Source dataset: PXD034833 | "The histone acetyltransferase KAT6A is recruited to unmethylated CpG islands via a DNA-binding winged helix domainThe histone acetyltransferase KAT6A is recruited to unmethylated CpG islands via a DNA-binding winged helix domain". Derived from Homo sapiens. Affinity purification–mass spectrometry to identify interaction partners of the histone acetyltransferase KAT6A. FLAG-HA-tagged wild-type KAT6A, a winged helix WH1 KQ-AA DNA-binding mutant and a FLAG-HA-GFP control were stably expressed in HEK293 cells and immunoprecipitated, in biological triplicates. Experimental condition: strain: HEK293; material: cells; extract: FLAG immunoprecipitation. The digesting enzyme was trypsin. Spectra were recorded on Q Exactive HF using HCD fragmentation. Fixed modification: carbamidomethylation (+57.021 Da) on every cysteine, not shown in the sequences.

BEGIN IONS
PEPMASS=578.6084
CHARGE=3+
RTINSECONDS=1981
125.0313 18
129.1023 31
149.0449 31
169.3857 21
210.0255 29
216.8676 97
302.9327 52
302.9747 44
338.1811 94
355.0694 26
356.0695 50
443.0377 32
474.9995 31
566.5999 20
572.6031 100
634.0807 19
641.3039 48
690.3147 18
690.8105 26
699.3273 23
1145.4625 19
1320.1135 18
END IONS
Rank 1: RAFGSGYRRDDDYR
Match confidence: tentative, 60%
Could also be: nothing close
Observed mass: 1732.803 Da
Peak labels: 338.18 = y2 | 641.30 = b11^2 | 690.31 = b12-NH3^2 | 572.60 = precursor-H2O^3 | 690.81 = b12-NH3^2 isotope